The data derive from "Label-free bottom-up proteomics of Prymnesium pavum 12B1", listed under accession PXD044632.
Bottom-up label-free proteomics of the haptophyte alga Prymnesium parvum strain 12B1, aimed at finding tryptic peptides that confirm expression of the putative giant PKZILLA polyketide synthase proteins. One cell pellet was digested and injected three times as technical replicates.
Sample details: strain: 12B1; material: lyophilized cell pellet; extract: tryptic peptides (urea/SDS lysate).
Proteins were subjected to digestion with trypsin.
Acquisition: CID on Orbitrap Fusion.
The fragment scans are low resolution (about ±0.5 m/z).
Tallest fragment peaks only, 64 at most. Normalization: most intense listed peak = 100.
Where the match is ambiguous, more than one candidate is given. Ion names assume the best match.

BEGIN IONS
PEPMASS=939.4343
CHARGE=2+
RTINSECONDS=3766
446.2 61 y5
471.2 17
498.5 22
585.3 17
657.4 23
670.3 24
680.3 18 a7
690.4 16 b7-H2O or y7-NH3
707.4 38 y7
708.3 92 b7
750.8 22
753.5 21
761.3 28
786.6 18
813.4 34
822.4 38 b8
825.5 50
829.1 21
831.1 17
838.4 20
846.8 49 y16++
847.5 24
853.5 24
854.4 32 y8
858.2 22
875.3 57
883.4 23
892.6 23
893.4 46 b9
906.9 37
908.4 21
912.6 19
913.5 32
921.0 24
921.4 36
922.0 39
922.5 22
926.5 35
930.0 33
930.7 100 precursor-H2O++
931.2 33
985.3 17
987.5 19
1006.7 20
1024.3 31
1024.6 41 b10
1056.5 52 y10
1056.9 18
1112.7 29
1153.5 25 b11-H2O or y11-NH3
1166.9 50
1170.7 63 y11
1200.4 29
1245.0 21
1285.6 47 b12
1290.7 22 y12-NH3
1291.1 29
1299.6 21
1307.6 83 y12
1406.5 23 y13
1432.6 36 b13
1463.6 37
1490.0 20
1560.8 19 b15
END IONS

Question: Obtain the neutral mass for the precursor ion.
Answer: 1876.854 Da, obtained as 2 × (m/z − 1.00728).

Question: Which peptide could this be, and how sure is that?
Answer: GQTGQVHNAMFNFGANGK
Confidence in the match: near certain, 99%

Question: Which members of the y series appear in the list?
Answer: y5, y7, y8, y10, y11, y12, y13 and y16.

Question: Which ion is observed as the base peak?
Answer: m/z 930.7 is due to precursor-H2O++, that is, the whole peptide after loss of water.

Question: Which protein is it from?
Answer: GS catalytic domain-containing protein (AB1Y20_016737, A0AB34IBY2), residues 134 to 151.